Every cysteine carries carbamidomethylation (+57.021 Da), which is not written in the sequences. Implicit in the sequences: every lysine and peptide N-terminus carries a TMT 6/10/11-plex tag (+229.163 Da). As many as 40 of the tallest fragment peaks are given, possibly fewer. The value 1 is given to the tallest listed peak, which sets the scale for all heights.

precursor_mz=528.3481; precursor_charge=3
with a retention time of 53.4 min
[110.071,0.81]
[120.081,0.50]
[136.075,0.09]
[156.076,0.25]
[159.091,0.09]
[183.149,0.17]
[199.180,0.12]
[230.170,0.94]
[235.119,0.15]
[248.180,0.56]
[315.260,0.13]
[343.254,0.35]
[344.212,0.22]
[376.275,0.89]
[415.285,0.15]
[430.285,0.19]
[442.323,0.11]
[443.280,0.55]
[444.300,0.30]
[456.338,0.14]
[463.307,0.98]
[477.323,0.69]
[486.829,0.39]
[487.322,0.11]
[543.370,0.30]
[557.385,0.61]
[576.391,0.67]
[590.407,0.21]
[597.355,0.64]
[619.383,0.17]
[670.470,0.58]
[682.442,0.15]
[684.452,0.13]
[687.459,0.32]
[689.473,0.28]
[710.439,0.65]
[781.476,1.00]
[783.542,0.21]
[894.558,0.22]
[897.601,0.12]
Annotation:
y1 +K: 376.28
y2 +S: 463.31
y3 +L: 576.39
y4 +L: 689.47
b1 +N: 344.21
b2 +V: 443.28
b4 +PG: 597.36
b5 +L: 710.44
b6 +A: 781.48
b7 +I: 894.56
a2: 415.29
a5: 682.44
cleaved tag: 230.17
Peptide: NVPGLAILLSK
Probability correct: 0.99
PTMs: only the fixed ones
Formula: C68[13C]8H133N15[15N]2O18
Theoretical neutral mass: 1582.0224 Da
Explained intensity: 48%
Bond coverage: 9 of 10
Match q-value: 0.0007
Protein's organism: Homo sapiens

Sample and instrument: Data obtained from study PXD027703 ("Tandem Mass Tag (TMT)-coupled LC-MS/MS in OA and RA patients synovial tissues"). The sample is from Homo sapiens. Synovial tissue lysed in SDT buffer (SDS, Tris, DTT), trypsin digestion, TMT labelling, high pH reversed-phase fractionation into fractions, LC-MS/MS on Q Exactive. Sample details: run type: fraction series; material: synovial tissue; mixed groups: rheumatoid arthritis pools and osteoarthritis pools; extract: high pH reversed-phase peptide fraction. Digested with trypsin. Note that the data were acquired on Q Exactive with HCD fragmentation.